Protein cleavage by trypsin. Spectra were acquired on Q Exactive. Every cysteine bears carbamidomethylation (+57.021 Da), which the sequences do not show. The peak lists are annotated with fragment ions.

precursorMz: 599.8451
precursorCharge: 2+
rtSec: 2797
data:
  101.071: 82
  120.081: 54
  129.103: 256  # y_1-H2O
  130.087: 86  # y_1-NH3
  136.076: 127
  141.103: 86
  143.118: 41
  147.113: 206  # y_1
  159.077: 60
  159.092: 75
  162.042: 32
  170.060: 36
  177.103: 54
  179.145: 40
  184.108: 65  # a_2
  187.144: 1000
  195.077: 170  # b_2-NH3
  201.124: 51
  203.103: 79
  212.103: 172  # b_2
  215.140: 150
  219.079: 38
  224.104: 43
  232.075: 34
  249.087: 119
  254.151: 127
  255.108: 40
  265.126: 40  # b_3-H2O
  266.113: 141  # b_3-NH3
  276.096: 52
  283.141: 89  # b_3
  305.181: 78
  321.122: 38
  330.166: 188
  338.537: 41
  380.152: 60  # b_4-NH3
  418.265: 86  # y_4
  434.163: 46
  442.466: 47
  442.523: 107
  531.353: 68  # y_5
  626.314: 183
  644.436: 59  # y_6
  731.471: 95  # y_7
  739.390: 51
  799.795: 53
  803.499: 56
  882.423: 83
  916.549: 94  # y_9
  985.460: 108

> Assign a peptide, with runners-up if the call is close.
NPANASLLGTLK
ID confidence: 0.99
Other contenders: none

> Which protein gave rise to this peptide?
Uncharacterized protein (HMPREF9195_01617, A0AA87NTY4, Treponema medium), residues 119 to 130.

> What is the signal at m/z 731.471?
m/z 731.471 = y_7; the last 7 residues (SLLGTLK), charge 1+.